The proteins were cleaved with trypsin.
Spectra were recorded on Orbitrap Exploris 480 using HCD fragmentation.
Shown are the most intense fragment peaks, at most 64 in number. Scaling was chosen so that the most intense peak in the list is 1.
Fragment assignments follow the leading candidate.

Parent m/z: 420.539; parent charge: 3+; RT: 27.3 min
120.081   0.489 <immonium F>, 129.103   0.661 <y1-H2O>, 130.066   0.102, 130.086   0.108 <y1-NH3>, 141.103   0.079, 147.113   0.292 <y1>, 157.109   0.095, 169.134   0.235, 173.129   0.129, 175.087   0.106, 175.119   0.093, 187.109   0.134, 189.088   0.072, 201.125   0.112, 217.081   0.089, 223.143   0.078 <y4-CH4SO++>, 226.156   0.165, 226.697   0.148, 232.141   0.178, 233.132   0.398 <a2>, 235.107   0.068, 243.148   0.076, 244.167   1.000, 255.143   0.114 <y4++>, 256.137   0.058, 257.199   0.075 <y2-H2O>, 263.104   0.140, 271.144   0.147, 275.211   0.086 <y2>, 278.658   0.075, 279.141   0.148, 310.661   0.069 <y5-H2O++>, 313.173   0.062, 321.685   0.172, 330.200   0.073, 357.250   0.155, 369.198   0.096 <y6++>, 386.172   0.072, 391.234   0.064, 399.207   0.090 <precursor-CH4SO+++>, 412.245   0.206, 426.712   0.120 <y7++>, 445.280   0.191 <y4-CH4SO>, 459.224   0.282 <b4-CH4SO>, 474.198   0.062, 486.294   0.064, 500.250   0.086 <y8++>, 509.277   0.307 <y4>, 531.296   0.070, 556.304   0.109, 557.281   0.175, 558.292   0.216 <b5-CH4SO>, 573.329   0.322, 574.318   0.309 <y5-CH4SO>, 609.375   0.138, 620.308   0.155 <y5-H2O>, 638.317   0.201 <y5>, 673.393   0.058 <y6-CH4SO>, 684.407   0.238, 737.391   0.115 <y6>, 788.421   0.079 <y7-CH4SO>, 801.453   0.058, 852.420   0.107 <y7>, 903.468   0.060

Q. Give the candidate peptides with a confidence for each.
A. {"M(ox)IFDVESM(ox)KK": "confident, 99%"}

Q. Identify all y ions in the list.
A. y1, y2, y4, y5, y6, y7 and y8.

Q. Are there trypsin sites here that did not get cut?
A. 1, namely after K9.

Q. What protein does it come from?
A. Poly [ADP-ribose] polymerase 1 (PARP1, P09874), residues 675 to 684.